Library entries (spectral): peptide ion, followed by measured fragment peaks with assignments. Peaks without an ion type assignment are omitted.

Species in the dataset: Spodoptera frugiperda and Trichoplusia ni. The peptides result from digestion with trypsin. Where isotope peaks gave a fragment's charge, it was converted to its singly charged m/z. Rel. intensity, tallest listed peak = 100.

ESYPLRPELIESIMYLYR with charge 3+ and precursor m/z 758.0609
	136.076:100 Y immonium
	158.092:6 y1-17
	173.129:10 int. SI-28
	175.119:31 y1
	183.149:10 int. PL-28
	189.087:8 a2
	199.072:14 b2-18
	201.123:10 int. SI
	211.144:10 int. PL
	215.140:6 int. EL-28
	217.082:13 b2
	227.103:7 int. PE
	243.134:5 int. EL
	277.154:5 int. YL
	295.112:6 int. MY
	321.156:10 y2-17
	338.183:11 y2
	362.135:5 b3-18
	451.266:9 y3
	614.330:30 y4
	706.427:6 int. PLRPEL
	728.370:6 b6-18
	745.371:48 y5
	858.452:12 y6
	945.485:33 y7
	954.469:23 b8-18
	972.482:15 b8
	1028.554:10 y16(2+)
	1067.553:24 b9-18
	1074.527:31 y8
	1085.564:11 b9
	1180.631:5 b10-18
	1309.684:4 b11-18
	1396.723:5 b12-18
	1893.025:67 y15
Reliability: 0.99

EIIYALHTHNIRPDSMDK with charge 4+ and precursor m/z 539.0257
	110.072:100 H immonium
	129.103:69 y1-18
	130.086:40 y1-17
	136.076:90 Y immonium
	147.113:46 y1
	207.113:20 int. YA-28
	215.139:62 a2
	235.107:19 int. YA
	239.114:22 int. HT
	243.133:11 b2
	249.160:22 int. IY-28
	251.151:19 int. LH
	262.139:24 y2
	277.154:15 int. IY
	348.192:11 int. IYA
	480.212:14 y4
	657.318:17 y11(2+)
	716.839:13 y12-18(2+)
	946.471:9 b16(2+)
	1212.582:26 y10
	1432.675:22 y12-18
	1450.685:46 y12
	1545.752:13 y13-18
	1563.768:9 y13
	1634.808:13 y14
	1797.873:17 y15
Reliability: 0.99

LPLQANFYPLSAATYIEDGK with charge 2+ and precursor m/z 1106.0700
	129.102:19 y1-18
	136.076:29 Y immonium
	147.113:10 y1
	183.149:62 a2
	186.124:9 y2-18
	200.103:12 int. QA
	204.134:51 y2
	211.144:80 b2
	242.150:12 int. LQ
	280.165:14 int. PLS-18
	298.176:11 int. PLS
	306.217:20 b3-18
	314.145:11 int. QAN
	319.161:39 y3
	324.228:17 b3
	333.155:13 int. ANF
	339.203:100 int. PLQ
	369.214:8 int. PLSA
	410.242:45 int. PLQA
	425.182:9 int. NFY
	430.193:21 y4-18
	440.252:19 int. PLSAA
	448.203:33 y4
	452.288:30 b4
	541.300:12 int. PLSAAT
	561.290:35 y5
	620.342:10 b6-17
	637.372:10 b6
	671.352:19 int. PLQANF
	724.351:31 y6
	756.441:9 a7
	784.436:16 b7
	825.398:34 y7
	896.435:25 y8
	930.468:9 b8-17
	947.497:28 b8
	967.472:16 y9
	1054.505:23 y10
	1167.588:8 y11
	1246.632:12 y12-18
	1264.642:100 y12
	1427.705:33 y13
	1759.854:9 y16
Reliability: 0.99

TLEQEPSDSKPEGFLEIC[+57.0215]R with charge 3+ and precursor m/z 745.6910
	120.081:5 F immonium
	175.119:8 y1
	185.092:4 int. PS
	187.144:73 a2
	198.124:3 int. SK-18
	215.139:27 b2
	216.133:8 int. SK
	227.103:3 int. EP
	230.114:3 int. EQ-28
	240.098:18 int. EQ-18
	243.133:3 int. LE
	258.109:12 int. EQ
	282.108:5 int. PSD-18
	300.119:12 int. PSD
	326.172:3 b3-18
	335.149:3 y2
	344.184:5 b3
	369.139:7 int. EQE-18
	387.151:15 int. EQE
	431.193:3 int. PEGF
	448.234:7 y3
	515.245:15 int. PSDSK
	577.275:6 y4
	690.362:5 y5
	837.431:3 y6
	894.451:15 y7
	1023.492:5 y8
	1120.545:100 y9
	1248.640:6 y10
	1335.672:12 y11
	1537.729:5 y13
	1616.770:3 y14-18
	1634.783:33 y14
	1745.811:9 y15-18
	1763.815:3 y15
	1874.861:5 y16-17
	2002.913:3 y17-18
	2020.928:3 y17
Reliability: 0.99

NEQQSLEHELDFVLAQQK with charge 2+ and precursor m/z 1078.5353
	110.072:19 H immonium
	120.081:45 F immonium
	129.102:52 y1-18
	130.086:21 y1-17
	147.113:33 y1
	185.129:14 int. LA
	200.103:26 int. AQ
	216.098:24 a2
	226.082:13 b2-18
	244.093:34 b2
	257.124:45 int. QQ
	257.161:47 y2-18
	258.145:68 y2-17
	275.171:49 y2
	313.187:14 int. LAQ
	355.126:11 b3-17
	372.151:41 b3
	385.219:48 y3-18
	386.204:60 y3-17
	396.152:12 int. EHE
	403.231:19 y3
	457.240:21 y4-17
	474.267:89 y4
	500.210:15 b4
	587.245:12 b5
	587.351:62 y5
	686.419:19 y6
	833.489:25 y7
	938.432:11 a8
	966.430:28 b8
	1061.590:16 y9
	1095.469:28 b9
	1208.549:28 b10
	1305.569:15 b11-18
	1323.582:100 b11
	1327.700:34 y11
	1456.734:21 y12
	1470.648:65 b12
	1569.708:24 b13
	1682.807:16 b14
	1753.838:14 b15
Reliability: 0.99